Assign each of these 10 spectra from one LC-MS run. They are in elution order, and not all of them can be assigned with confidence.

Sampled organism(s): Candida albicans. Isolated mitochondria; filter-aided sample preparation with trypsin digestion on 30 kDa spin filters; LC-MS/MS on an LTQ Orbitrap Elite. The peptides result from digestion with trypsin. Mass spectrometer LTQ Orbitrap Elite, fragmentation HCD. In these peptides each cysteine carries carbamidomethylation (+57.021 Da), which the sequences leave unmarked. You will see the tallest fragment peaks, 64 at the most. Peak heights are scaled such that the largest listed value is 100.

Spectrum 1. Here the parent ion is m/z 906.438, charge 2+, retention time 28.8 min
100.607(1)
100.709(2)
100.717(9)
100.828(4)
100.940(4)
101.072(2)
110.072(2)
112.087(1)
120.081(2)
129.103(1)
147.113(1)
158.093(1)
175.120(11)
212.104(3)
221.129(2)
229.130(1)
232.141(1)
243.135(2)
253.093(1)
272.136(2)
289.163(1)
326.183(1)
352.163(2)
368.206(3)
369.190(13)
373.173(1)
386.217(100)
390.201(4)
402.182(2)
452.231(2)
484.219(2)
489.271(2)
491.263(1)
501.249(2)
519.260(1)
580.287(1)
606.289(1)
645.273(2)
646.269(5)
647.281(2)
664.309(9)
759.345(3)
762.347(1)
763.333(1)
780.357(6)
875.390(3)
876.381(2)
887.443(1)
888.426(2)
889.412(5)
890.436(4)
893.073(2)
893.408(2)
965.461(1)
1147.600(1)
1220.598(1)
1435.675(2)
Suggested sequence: TFQSQQQQQQQGYGR
Chance of being right: 0.60
Runners-up: EAATATMTKSTETIDNK (confidence 0.05); something else (confidence 0.35)
Fragment annotation for the first candidate:
100.607(1) "?"
100.709(2) "?"
100.717(9) "?"
100.828(4) "?"
100.940(4) "?"
101.072(2) "imm(Q)"
110.072(2) "?"
112.087(1) "imm(R-NH3)"
120.081(2) "imm(F)"
129.103(1) "?"
147.113(1) "?"
158.093(1) "y1-NH3"
175.120(11) "y1"
212.104(3) "?"
221.129(2) "a2"
229.130(1) "?"
232.141(1) "y2"
243.135(2) "?"
253.093(1) "?"
272.136(2) "?"
289.163(1) "?"
326.183(1) "?"
352.163(2) "?"
368.206(3) "?"
369.190(13) "?"
373.173(1) "?"
386.217(100) "?"
390.201(4) "?"
402.182(2) "?"
452.231(2) "y4"
484.219(2) "?"
489.271(2) "?"
491.263(1) "?"
501.249(2) "?"
519.260(1) "?"
580.287(1) "y5"
606.289(1) "?"
645.273(2) "?"
646.269(5) "?"
647.281(2) "?"
664.309(9) "?"
759.345(3) "?"
762.347(1) "?"
763.333(1) "?"
780.357(6) "?"
875.390(3) "?"
876.381(2) "?"
887.443(1) "?"
888.426(2) "?"
889.412(5) "?"
890.436(4) "?"
893.073(2) "?"
893.408(2) "?"
965.461(1) "?"
1147.600(1) "?"
1220.598(1) "y10"
1435.675(2) "y12"

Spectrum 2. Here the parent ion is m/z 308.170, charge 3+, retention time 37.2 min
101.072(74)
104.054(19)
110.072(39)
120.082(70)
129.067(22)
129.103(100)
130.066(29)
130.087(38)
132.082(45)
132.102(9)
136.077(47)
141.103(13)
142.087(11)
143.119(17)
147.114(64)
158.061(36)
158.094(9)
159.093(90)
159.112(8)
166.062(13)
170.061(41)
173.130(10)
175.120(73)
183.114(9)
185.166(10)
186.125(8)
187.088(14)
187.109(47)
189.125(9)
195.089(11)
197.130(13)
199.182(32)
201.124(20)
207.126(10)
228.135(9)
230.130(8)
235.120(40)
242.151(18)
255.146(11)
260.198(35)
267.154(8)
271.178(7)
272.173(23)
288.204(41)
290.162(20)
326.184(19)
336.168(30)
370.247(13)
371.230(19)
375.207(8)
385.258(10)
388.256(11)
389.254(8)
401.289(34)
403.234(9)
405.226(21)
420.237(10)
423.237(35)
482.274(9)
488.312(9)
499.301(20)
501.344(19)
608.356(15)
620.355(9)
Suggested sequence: GAWGKPHGL
Chance of being right: 0.90
Fragment annotation:
101.072(74) "a2"
104.054(19) "?"
110.072(39) "imm(H)"
120.082(70) "?"
129.067(22) "b2"
129.103(100) "?"
130.066(29) "?"
130.087(38) "?"
132.082(45) "?"
132.102(9) "y1"
136.077(47) "?"
141.103(13) "?"
142.087(11) "?"
143.119(17) "?"
147.114(64) "?"
158.061(36) "?"
158.094(9) "?"
159.093(90) "imm(W)"
159.112(8) "?"
166.062(13) "?"
170.061(41) "?"
173.130(10) "?"
175.120(73) "?"
183.114(9) "?"
185.166(10) "?"
186.125(8) "?"
187.088(14) "?"
187.109(47) "?"
189.125(9) "y2"
195.089(11) "?"
197.130(13) "?"
199.182(32) "?"
201.124(20) "?"
207.126(10) "?"
228.135(9) "?"
230.130(8) "?"
235.120(40) "?"
242.151(18) "?"
255.146(11) "?"
260.198(35) "?"
267.154(8) "?"
271.178(7) "?"
272.173(23) "?"
288.204(41) "?"
290.162(20) "?"
326.184(19) "y3"
336.168(30) "?"
370.247(13) "?"
371.230(19) "?"
375.207(8) "?"
385.258(10) "?"
388.256(11) "?"
389.254(8) "?"
401.289(34) "?"
403.234(9) "?"
405.226(21) "y4-H2O"
420.237(10) "?"
423.237(35) "y4"
482.274(9) "?"
488.312(9) "?"
499.301(20) "?"
501.344(19) "?"
608.356(15) "y6"
620.355(9) "?"

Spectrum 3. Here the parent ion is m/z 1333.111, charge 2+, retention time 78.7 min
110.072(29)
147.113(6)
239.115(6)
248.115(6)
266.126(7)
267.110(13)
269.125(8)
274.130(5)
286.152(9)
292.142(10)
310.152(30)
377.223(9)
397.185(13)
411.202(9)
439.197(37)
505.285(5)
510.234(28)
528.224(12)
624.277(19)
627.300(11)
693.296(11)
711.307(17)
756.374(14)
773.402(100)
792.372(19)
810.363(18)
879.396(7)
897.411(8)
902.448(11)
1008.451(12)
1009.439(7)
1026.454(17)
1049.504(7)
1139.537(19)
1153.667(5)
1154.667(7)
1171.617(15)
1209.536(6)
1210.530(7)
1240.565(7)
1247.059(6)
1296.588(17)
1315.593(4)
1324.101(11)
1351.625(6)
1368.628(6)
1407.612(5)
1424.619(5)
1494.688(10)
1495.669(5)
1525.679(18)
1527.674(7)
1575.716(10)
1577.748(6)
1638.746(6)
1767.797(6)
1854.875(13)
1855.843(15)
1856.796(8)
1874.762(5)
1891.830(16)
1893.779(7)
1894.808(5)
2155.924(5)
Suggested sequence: ATHEANSVSEITQSCFEPGNQMVK picked at isotope +1
Chance of being right: 0.99
Fragment annotation:
110.072(29) "imm(H)"
147.113(6) "y1"
239.115(6) "internal TH"
248.115(6) "?"
266.126(7) "?"
267.110(13) "internal HE"
269.125(8) "internal PGN"
274.130(5) "?"
286.152(9) "?"
292.142(10) "b3-H2O"
310.152(30) "b3"
377.223(9) "y3"
397.185(13) "internal PGNQ"
411.202(9) "a4"
439.197(37) "b4"
505.285(5) "y4"
510.234(28) "b5"
528.224(12) "internal PGNQM"
624.277(19) "b6"
627.300(11) "?"
693.296(11) "b7-H2O"
711.307(17) "b7"
756.374(14) "y7-NH3"
773.402(100) "y7"
792.372(19) "b8-H2O"
810.363(18) "b8"
879.396(7) "b9-H2O"
897.411(8) "b9"
902.448(11) "y8"
1008.451(12) "b10-H2O"
1009.439(7) "b10-NH3"
1026.454(17) "b10"
1049.504(7) "y9"
1139.537(19) "b11"
1153.667(5) "?"
1154.667(7) "?"
1171.617(15) "?"
1209.536(6) "y10"
1210.530(7) "y10 13C"
1240.565(7) "b12"
1247.059(6) "?"
1296.588(17) "y11"
1315.593(4) "?"
1324.101(11) "precursor-NH3++"
1351.625(6) "b13-NH3"
1368.628(6) "b13"
1407.612(5) "y12-NH3"
1424.619(5) "y12"
1494.688(10) "?"
1495.669(5) "?"
1525.679(18) "y13"
1527.674(7) "?"
1575.716(10) "?"
1577.748(6) "?"
1638.746(6) "y14"
1767.797(6) "y15"
1854.875(13) "?"
1855.843(15) "?"
1856.796(8) "?"
1874.762(5) "b17-NH3"
1891.830(16) "b17"
1893.779(7) "?"
1894.808(5) "?"
2155.924(5) "?"

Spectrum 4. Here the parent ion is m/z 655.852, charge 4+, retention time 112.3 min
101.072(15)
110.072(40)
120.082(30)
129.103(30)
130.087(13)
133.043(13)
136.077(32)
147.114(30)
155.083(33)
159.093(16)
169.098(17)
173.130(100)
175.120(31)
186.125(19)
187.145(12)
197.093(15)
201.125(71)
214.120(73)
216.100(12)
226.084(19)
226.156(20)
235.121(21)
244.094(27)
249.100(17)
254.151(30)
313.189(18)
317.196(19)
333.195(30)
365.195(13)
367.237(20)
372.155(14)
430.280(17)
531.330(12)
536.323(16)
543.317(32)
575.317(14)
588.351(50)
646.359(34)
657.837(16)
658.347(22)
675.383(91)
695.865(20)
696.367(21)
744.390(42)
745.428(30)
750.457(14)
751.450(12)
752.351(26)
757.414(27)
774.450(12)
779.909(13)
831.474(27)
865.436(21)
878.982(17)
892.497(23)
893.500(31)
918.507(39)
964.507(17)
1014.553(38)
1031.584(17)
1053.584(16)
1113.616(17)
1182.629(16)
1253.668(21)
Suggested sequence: QHVLNCLVQNEPGVLSGVSGTLAAR picked at isotope +1
Chance of being right: 0.95
Fragment annotation:
101.072(15) "a1"
110.072(40) "imm(H)"
120.082(30) "?"
129.103(30) "?"
130.087(13) "?"
133.043(13) "imm(C(cam))"
136.077(32) "?"
147.114(30) "?"
155.083(33) "?"
159.093(16) "?"
169.098(17) "?"
173.130(100) "?"
175.120(31) "y1"
186.125(19) "?"
187.145(12) "?"
197.093(15) "?"
201.125(71) "?"
214.120(73) "?"
216.100(12) "?"
226.084(19) "?"
226.156(20) "?"
235.121(21) "?"
244.094(27) "?"
249.100(17) "b2-NH3"
254.151(30) "internal PGV"
313.189(18) "?"
317.196(19) "y3"
333.195(30) "?"
365.195(13) "b3"
367.237(20) "internal PGVL"
372.155(14) "internal QNE"
430.280(17) "y4"
531.330(12) "y5"
536.323(16) "?"
543.317(32) "?"
575.317(14) "?"
588.351(50) "y6"
646.359(34) "?"
657.837(16) "?"
658.347(22) "y7-NH3"
675.383(91) "y7"
695.865(20) "?"
696.367(21) "?"
744.390(42) "?"
745.428(30) "?"
750.457(14) "?"
751.450(12) "?"
752.351(26) "b6"
757.414(27) "y8-NH3"
774.450(12) "y8"
779.909(13) "?"
831.474(27) "y9"
865.436(21) "b7"
878.982(17) "?"
892.497(23) "?"
893.500(31) "?"
918.507(39) "y10"
964.507(17) "b8"
1014.553(38) "y11-NH3"
1031.584(17) "y11"
1053.584(16) "?"
1113.616(17) "?"
1182.629(16) "?"
1253.668(21) "?"

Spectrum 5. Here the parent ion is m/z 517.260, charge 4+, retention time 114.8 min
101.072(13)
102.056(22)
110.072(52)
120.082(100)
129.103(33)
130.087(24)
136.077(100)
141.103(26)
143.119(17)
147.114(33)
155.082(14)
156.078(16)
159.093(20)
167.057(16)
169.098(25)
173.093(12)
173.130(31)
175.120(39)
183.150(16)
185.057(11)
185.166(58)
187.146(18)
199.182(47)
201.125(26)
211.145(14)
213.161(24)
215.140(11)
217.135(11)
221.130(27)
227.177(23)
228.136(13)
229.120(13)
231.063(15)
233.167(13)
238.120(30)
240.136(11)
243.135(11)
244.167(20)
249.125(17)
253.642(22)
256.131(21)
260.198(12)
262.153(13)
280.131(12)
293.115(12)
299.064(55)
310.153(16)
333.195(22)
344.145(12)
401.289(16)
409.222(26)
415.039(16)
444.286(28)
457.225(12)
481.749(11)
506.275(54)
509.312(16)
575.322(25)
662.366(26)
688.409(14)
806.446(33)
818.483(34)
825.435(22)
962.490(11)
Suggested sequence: EAPASIYELEHYGVPFSR picked at isotope +1
Chance of being right: 0.90
Fragment annotation:
101.072(13) "?"
102.056(22) "a1"
110.072(52) "imm(H)"
120.082(100) "imm(F)"
129.103(33) "?"
130.087(24) "?"
136.077(100) "imm(Y)"
141.103(26) "?"
143.119(17) "?"
147.114(33) "?"
155.082(14) "?"
156.078(16) "?"
159.093(20) "?"
167.057(16) "?"
169.098(25) "?"
173.093(12) "a2"
173.130(31) "?"
175.120(39) "y1"
183.150(16) "?"
185.057(11) "?"
185.166(58) "?"
187.146(18) "?"
199.182(47) "?"
201.125(26) "?"
211.145(14) "?"
213.161(24) "?"
215.140(11) "?"
217.135(11) "?"
221.130(27) "?"
227.177(23) "?"
228.136(13) "?"
229.120(13) "?"
231.063(15) "?"
233.167(13) "?"
238.120(30) "internal PAS-H2O"
240.136(11) "internal APA"
243.135(11) "?"
244.167(20) "?"
249.125(17) "?"
253.642(22) "y4++"
256.131(21) "internal PAS"
260.198(12) "?"
262.153(13) "y2"
280.131(12) "b3-H2O"
293.115(12) "?"
299.064(55) "?"
310.153(16) "?"
333.195(22) "?"
344.145(12) "?"
401.289(16) "?"
409.222(26) "y3"
415.039(16) "?"
444.286(28) "?"
457.225(12) "internal HYGV"
481.749(11) "y8++"
506.275(54) "y4"
509.312(16) "?"
575.322(25) "?"
662.366(26) "y6"
688.409(14) "?"
806.446(33) "?"
818.483(34) "?"
825.435(22) "y7"
962.490(11) "y8"

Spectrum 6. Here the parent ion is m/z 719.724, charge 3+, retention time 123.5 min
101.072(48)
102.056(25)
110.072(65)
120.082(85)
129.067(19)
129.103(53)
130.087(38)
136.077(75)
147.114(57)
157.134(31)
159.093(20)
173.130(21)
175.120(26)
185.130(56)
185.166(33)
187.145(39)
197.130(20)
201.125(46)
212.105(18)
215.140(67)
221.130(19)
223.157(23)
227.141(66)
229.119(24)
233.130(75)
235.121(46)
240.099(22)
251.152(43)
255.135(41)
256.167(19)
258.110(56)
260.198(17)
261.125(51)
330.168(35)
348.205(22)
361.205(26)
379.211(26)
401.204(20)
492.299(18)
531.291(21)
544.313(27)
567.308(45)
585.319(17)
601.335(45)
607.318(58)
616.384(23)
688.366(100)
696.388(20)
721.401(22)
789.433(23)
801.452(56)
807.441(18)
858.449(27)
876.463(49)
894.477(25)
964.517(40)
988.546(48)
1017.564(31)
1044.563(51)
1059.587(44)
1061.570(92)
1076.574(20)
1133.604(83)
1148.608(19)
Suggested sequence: HLQIDLSSLSPYISGPNSVK picked at isotope +2
Chance of being right: 0.99
Fragment annotation:
101.072(48) "imm(Q)"
102.056(25) "?"
110.072(65) "imm(H)"
120.082(85) "?"
129.067(19) "?"
129.103(53) "y1-H2O"
130.087(38) "y1-NH3"
136.077(75) "imm(Y)"
147.114(57) "y1"
157.134(31) "?"
159.093(20) "?"
173.130(21) "?"
175.120(26) "?"
185.130(56) "?"
185.166(33) "?"
187.145(39) "?"
197.130(20) "?"
201.125(46) "?"
212.105(18) "?"
215.140(67) "?"
221.130(19) "?"
223.157(23) "a2"
227.141(66) "?"
229.119(24) "?"
233.130(75) "?"
235.121(46) "?"
240.099(22) "?"
251.152(43) "b2"
255.135(41) "?"
256.167(19) "?"
258.110(56) "?"
260.198(17) "?"
261.125(51) "?"
330.168(35) "?"
348.205(22) "?"
361.205(26) "b3-H2O"
379.211(26) "b3"
401.204(20) "?"
492.299(18) "b4"
531.291(21) "y10++"
544.313(27) "y5"
567.308(45) "?"
585.319(17) "?"
601.335(45) "y6"
607.318(58) "b5"
616.384(23) "?"
688.366(100) "y7"
696.388(20) "?"
721.401(22) "?"
789.433(23) "b7-H2O"
801.452(56) "y8"
807.441(18) "b7"
858.449(27) "?"
876.463(49) "b8-H2O"
894.477(25) "b8"
964.517(40) "y9"
988.546(48) "?"
1017.564(31) "?"
1044.563(51) "?"
1059.587(44) "?"
1061.570(92) "y10"
1076.574(20) "b10-H2O"
1133.604(83) "?"
1148.608(19) "y11"

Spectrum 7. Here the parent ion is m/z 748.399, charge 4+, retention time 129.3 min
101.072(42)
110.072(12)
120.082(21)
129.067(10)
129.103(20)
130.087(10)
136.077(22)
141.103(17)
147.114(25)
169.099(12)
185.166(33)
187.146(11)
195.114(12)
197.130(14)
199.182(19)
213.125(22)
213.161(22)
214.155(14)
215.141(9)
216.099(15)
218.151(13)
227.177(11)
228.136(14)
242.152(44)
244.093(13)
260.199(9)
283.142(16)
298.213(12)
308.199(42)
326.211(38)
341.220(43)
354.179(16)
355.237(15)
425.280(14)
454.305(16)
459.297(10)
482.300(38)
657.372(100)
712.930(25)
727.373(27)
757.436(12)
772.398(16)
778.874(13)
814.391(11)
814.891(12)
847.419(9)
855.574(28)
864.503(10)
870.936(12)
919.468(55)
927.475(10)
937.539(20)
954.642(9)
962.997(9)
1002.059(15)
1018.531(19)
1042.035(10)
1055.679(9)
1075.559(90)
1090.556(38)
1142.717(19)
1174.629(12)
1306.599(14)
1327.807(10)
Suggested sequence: VLQLINEPSAALLAHLSNDEDRLSQDK picked at isotope +1
Chance of being right: 0.85
Runners-up: something else (confidence 0.15)
Fragment annotation:
101.072(42) "imm(Q)"
110.072(12) "imm(H)"
120.082(21) "?"
129.067(10) "?"
129.103(20) "y1-H2O"
130.087(10) "y1-NH3"
136.077(22) "?"
141.103(17) "?"
147.114(25) "y1"
169.099(12) "?"
185.166(33) "a2"
187.146(11) "?"
195.114(12) "?"
197.130(14) "?"
199.182(19) "?"
213.125(22) "?"
213.161(22) "b2"
214.155(14) "?"
215.141(9) "?"
216.099(15) "?"
218.151(13) "?"
227.177(11) "?"
228.136(14) "?"
242.152(44) "?"
244.093(13) "?"
260.199(9) "?"
283.142(16) "?"
298.213(12) "internal ALL"
308.199(42) "?"
326.211(38) "?"
341.220(43) "b3"
354.179(16) "?"
355.237(15) "internal LQL"
425.280(14) "?"
454.305(16) "b4"
459.297(10) "?"
482.300(38) "?"
657.372(100) "?"
712.930(25) "?"
727.373(27) "y20+++"
757.436(12) "?"
772.398(16) "?"
778.874(13) "y13++"
814.391(11) "y14++"
814.891(12) "y14++ 13C"
847.419(9) "?"
855.574(28) "?"
864.503(10) "?"
870.936(12) "y15++"
919.468(55) "?"
927.475(10) "y16++"
937.539(20) "?"
954.642(9) "?"
962.997(9) "y17++"
1002.059(15) "?"
1018.531(19) "?"
1042.035(10) "y19++"
1055.679(9) "?"
1075.559(90) "?"
1090.556(38) "y20++"
1142.717(19) "?"
1174.629(12) "?"
1306.599(14) "y11"
1327.807(10) "?"

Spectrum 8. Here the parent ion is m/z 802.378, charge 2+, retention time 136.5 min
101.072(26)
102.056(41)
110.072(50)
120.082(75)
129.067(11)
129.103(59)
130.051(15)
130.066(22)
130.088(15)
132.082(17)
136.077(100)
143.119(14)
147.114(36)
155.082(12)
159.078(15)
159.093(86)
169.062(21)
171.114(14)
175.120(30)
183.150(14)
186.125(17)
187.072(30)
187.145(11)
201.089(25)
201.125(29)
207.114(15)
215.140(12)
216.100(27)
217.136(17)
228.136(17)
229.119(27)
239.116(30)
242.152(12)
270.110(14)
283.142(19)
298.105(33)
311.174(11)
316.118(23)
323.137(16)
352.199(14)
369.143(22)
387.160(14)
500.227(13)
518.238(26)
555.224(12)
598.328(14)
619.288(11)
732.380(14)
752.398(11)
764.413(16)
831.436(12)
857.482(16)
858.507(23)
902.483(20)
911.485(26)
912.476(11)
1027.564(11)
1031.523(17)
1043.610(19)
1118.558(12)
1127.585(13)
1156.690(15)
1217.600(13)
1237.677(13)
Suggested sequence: EGEAWEAVLTHTFN
Chance of being right: 0.99
Fragment annotation:
101.072(26) "?"
102.056(41) "a1"
110.072(50) "imm(H)"
120.082(75) "imm(F)"
129.067(11) "?"
129.103(59) "?"
130.051(15) "?"
130.066(22) "?"
130.088(15) "?"
132.082(17) "?"
136.077(100) "?"
143.119(14) "?"
147.114(36) "?"
155.082(12) "?"
159.078(15) "a2"
159.093(86) "imm(W)"
169.062(21) "b2-H2O"
171.114(14) "?"
175.120(30) "?"
183.150(14) "?"
186.125(17) "?"
187.072(30) "b2"
187.145(11) "?"
201.089(25) "?"
201.125(29) "?"
207.114(15) "?"
215.140(12) "?"
216.100(27) "?"
217.136(17) "?"
228.136(17) "?"
229.119(27) "?"
239.116(30) "?"
242.152(12) "?"
270.110(14) "?"
283.142(19) "?"
298.105(33) "b3-H2O"
311.174(11) "?"
316.118(23) "b3"
323.137(16) "?"
352.199(14) "internal LTH"
369.143(22) "b4-H2O"
387.160(14) "b4"
500.227(13) "y4-H2O"
518.238(26) "y4"
555.224(12) "b5-H2O"
598.328(14) "?"
619.288(11) "y5"
732.380(14) "y6"
752.398(11) "?"
764.413(16) "?"
831.436(12) "y7"
857.482(16) "?"
858.507(23) "?"
902.483(20) "y8"
911.485(26) "?"
912.476(11) "?"
1027.564(11) "?"
1031.523(17) "y9"
1043.610(19) "?"
1118.558(12) "?"
1127.585(13) "?"
1156.690(15) "?"
1217.600(13) "y10"
1237.677(13) "?"

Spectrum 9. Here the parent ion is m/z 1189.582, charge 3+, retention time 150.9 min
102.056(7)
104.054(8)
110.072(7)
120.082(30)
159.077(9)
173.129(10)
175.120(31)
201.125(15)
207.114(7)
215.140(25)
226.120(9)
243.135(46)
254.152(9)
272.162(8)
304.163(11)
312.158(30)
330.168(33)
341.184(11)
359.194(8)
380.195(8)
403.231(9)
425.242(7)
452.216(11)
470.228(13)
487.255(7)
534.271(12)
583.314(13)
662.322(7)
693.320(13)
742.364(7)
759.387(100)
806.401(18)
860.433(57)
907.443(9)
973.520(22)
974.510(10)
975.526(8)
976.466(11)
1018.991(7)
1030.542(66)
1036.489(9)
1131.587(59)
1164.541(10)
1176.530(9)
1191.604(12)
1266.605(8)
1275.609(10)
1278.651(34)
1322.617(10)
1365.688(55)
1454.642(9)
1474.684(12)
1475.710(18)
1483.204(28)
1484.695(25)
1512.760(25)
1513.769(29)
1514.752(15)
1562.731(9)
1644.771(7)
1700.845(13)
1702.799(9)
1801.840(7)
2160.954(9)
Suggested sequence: LESLGTPGTWNHITEQTGMFSFTGLTPQMVER picked at isotope +1
Chance of being right: 0.98
Fragment annotation:
102.056(7) "imm(E)"
104.054(8) "imm(M)"
110.072(7) "imm(H)"
120.082(30) "imm(F)"
159.077(9) "internal GT"
173.129(10) "internal SL-CO"
175.120(31) "y1"
201.125(15) "internal SL"
207.114(7) "?"
215.140(25) "a2"
226.120(9) "internal PQ"
243.135(46) "b2"
254.152(9) "internal LGT-H2O"
272.162(8) "internal LGT"
304.163(11) "y2"
312.158(30) "b3-H2O"
330.168(33) "b3"
341.184(11) "?"
359.194(8) "internal SLGT"
380.195(8) "y6++"
403.231(9) "y3"
425.242(7) "b4-H2O"
452.216(11) "?"
470.228(13) "?"
487.255(7) "y8++"
534.271(12) "y4"
583.314(13) "b6-H2O"
662.322(7) "y5"
693.320(13) "?"
742.364(7) "y6-NH3"
759.387(100) "y6"
806.401(18) "?"
860.433(57) "y7"
907.443(9) "?"
973.520(22) "y8"
974.510(10) "?"
975.526(8) "?"
976.466(11) "?"
1018.991(7) "b19-NH3++"
1030.542(66) "y9"
1036.489(9) "?"
1131.587(59) "y10"
1164.541(10) "?"
1176.530(9) "?"
1191.604(12) "?"
1266.605(8) "?"
1275.609(10) "b12-H2O"
1278.651(34) "y11"
1322.617(10) "?"
1365.688(55) "y12"
1454.642(9) "?"
1474.684(12) "y26-NH3++"
1475.710(18) "?"
1483.204(28) "y26++"
1484.695(25) "?"
1512.760(25) "y13"
1513.769(29) "y13 13C"
1514.752(15) "?"
1562.731(9) "?"
1644.771(7) "?"
1700.845(13) "y15"
1702.799(9) "?"
1801.840(7) "?"
2160.954(9) "?"

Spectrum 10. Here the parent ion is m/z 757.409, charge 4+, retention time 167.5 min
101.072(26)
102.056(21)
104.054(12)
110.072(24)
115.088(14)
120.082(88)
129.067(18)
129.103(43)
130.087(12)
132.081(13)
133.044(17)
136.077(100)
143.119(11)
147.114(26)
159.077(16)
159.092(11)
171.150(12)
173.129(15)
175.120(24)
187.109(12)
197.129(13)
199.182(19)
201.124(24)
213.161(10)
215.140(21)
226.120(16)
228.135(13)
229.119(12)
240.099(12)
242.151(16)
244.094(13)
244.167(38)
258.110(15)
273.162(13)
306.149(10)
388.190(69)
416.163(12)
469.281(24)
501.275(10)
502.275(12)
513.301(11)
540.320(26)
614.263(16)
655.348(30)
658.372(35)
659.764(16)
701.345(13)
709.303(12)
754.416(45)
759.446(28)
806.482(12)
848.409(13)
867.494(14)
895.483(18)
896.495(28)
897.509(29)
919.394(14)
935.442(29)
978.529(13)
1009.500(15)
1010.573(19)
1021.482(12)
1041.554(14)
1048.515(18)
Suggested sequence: VVKN(deam)GLVDASGVASLLATTECAIVDAPQPK picked at isotope +2
Chance of being right: 0.90
Fragment annotation:
101.072(26) "imm(Q)"
102.056(21) "imm(E)"
104.054(12) "?"
110.072(24) "?"
115.088(14) "?"
120.082(88) "?"
129.067(18) "?"
129.103(43) "y1-H2O"
130.087(12) "y1-NH3"
132.081(13) "?"
133.044(17) "imm(C(cam))"
136.077(100) "?"
143.119(11) "?"
147.114(26) "y1"
159.077(16) "?"
159.092(11) "?"
171.150(12) "a2"
173.129(15) "?"
175.120(24) "?"
187.109(12) "?"
197.129(13) "?"
199.182(19) "?"
201.124(24) "?"
213.161(10) "?"
215.140(21) "?"
226.120(16) "?"
228.135(13) "?"
229.119(12) "?"
240.099(12) "?"
242.151(16) "?"
244.094(13) "?"
244.167(38) "y2"
258.110(15) "?"
273.162(13) "?"
306.149(10) "?"
388.190(69) "?"
416.163(12) "?"
469.281(24) "y4"
501.275(10) "?"
502.275(12) "?"
513.301(11) "?"
540.320(26) "y5"
614.263(16) "?"
655.348(30) "y6"
658.372(35) "?"
659.764(16) "?"
701.345(13) "?"
709.303(12) "?"
754.416(45) "y7"
759.446(28) "?"
806.482(12) "?"
848.409(13) "?"
867.494(14) "y8"
895.483(18) "?"
896.495(28) "?"
897.509(29) "b9"
919.394(14) "?"
935.442(29) "?"
978.529(13) "?"
1009.500(15) "?"
1010.573(19) "?"
1021.482(12) "?"
1041.554(14) "b11"
1048.515(18) "?"